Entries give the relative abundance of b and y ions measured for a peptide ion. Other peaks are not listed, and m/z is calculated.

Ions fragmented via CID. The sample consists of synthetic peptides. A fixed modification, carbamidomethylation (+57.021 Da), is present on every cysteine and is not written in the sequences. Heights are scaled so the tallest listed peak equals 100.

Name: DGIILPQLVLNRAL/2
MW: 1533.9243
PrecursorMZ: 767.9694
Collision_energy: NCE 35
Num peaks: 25
286.140 13 b3
359.240 3 y3
399.224 22 b4
473.283 13 y4
512.308 40 b5
568.861 11 y10++
586.367 21 y5
609.361 2 b6
625.403 4 y11++
666.904 27 b12++
681.945 2 y12++
685.436 9 y6
702.422 30 b13++
710.456 2 y13++
737.419 2 b7
798.520 4 y7
850.503 7 b8
926.578 2 y8
949.572 17 b9
1023.631 100 y9
1062.656 10 b10
1136.715 27 y10
1176.699 4 b11
1249.799 7 y11
1332.800 1 b12

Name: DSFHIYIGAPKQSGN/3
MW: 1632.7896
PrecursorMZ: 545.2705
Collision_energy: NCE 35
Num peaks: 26
277.114 3 y3
315.664 52 y6++
351.182 3 y7++
379.693 7 y8++
382.174 1 b6++
405.173 1 y4
436.235 4 y9++
438.716 8 b7++
467.227 7 b8++
502.745 100 b9++
517.767 14 y10++
533.268 4 y5
600.278 1 b5
615.319 1 b11++
630.321 97 y6
679.349 11 b12++
701.358 2 y7
716.373 2 y13++
722.865 14 b13++
751.375 64 b14++
758.379 10 y8
759.889 4 y14++
763.341 6 b6
876.425 11 b7
933.446 6 b8
1004.484 20 b9

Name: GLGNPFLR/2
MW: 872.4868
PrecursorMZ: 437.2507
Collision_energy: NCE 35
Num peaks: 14
171.113 22 b2
175.119 5 y1
228.134 4 b3
266.666 13 y4++
288.203 5 y2
323.687 6 y5++
342.177 46 b4
352.198 5 y6++
408.740 6 y7++
532.324 100 y4
586.298 2 b6
646.367 8 y5
699.382 3 b7
703.389 72 y6

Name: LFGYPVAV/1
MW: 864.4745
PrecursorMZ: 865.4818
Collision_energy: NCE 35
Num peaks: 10
261.160 1 b2
318.181 4 b3
385.245 100 y4
481.245 5 b4
548.308 7 y5
578.297 5 b5
605.329 17 y6
677.366 42 b6
748.403 80 b7
752.398 3 y7

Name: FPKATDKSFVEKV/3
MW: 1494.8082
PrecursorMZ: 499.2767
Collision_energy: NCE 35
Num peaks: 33
222.634 3 b4++
245.128 9 b2
246.181 13 y2
311.184 3 y5++
330.671 1 b6++
354.700 12 y6++
373.223 8 b3
375.224 14 y3
394.719 33 b7++
418.747 31 y7++
438.235 39 b8++
444.261 19 b4
474.292 41 y4
476.261 17 y8++
511.769 10 b9++
526.785 7 y9++
545.308 9 b5
561.303 21 b10++
562.303 30 y10++
621.361 36 y5
625.824 34 b11++
626.351 88 y11++
660.335 30 b6
674.877 48 y12++
689.872 100 b12++
708.393 42 y6
788.430 28 b7
836.488 3 y7
875.462 1 b8
1121.599 2 b10
1123.599 1 y10
1250.642 2 b11
1251.694 2 y11

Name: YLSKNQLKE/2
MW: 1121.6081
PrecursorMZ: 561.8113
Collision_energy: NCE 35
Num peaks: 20
259.153 5 y4++
276.155 19 y2
277.155 30 b2
316.174 2 y5++
364.187 5 b3
367.695 2 b6++
389.239 7 y3
423.738 42 y7++
480.280 30 y8++
488.285 43 b8++
492.282 3 b4
517.298 4 y4
606.325 3 b5
631.341 19 y5
734.383 10 b6
759.436 12 y6
846.468 100 y7
847.467 93 b7
959.552 2 y8
975.562 8 b8